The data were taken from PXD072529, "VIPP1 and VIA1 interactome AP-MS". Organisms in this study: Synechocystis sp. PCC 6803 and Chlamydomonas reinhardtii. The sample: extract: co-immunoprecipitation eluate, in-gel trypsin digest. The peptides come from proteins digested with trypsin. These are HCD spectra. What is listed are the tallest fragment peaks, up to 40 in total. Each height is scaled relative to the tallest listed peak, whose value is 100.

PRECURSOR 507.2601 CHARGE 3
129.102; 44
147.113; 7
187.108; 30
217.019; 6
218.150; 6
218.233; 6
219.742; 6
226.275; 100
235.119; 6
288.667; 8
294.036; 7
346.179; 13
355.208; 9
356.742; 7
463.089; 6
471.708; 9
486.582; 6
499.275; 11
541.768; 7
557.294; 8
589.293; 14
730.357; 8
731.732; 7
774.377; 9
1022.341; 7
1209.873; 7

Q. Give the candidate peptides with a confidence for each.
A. {"DVKPHNVM(ox)IDHAK": "good, 95%"}

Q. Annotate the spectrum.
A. 129.10 -> y1-H2O, 147.11 -> y1, 187.11 -> a2, 218.15 -> y2, 346.18 -> b6 2+, 355.21 -> y3, 557.29 -> y10-CH4SO 2+, 589.29 -> y10 2+, 730.36 -> y6

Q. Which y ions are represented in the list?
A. y1, y2, y3, y6 and y10.